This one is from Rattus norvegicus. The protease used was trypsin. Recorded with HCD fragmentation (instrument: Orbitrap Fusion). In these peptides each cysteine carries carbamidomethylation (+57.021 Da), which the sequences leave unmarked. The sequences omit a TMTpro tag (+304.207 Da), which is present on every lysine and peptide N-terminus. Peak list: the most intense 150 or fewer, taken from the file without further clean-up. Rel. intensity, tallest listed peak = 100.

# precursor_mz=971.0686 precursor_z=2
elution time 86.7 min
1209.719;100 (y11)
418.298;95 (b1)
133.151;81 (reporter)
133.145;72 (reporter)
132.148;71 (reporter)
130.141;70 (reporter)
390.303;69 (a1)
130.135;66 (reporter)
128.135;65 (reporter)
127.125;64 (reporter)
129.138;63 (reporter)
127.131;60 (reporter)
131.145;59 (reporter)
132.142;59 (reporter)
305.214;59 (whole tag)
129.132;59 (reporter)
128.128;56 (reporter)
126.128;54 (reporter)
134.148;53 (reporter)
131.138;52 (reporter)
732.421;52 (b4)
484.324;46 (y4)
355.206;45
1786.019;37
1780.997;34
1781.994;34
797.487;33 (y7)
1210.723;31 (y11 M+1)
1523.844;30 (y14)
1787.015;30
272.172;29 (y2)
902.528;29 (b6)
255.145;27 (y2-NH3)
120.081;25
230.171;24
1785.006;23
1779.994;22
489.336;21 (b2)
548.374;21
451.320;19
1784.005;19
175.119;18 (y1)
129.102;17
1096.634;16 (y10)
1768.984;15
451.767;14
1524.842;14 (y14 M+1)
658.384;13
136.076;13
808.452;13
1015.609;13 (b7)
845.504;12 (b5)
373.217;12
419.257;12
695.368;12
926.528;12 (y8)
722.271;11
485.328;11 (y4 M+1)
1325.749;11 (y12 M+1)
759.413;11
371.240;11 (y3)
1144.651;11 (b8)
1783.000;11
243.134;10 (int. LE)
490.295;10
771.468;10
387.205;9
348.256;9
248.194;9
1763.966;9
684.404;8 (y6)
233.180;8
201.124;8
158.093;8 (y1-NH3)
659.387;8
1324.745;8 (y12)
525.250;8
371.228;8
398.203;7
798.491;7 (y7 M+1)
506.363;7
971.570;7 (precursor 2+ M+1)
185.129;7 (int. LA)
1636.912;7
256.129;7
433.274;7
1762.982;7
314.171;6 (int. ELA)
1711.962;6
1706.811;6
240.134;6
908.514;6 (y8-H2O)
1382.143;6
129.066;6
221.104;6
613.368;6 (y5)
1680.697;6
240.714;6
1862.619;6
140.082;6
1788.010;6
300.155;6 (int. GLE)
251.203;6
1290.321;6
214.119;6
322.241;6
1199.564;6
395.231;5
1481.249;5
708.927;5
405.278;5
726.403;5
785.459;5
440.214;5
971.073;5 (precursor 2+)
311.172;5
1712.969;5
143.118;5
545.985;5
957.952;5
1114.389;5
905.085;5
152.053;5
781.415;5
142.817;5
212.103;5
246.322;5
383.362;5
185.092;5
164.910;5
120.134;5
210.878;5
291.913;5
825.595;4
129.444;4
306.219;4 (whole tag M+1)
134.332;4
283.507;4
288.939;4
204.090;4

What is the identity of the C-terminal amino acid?
Arginine, R.

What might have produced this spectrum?
IAQDLGLELAELVPR
ID confidence: 99%
Close rivals: none

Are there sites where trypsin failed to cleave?
No site was missed.

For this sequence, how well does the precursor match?
Since the calculated m/z is 971.0706, the error works out to -2.1 ppm.

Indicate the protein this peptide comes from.
Protocadherin alpha-4 (Pcdha4, Q767I8), residues 48 to 62 (not unique: other genes encoding it, 8).

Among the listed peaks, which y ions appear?
y1, y2, y3, y4, y5, y6, y7, y8, y10, y11, y12 and y14.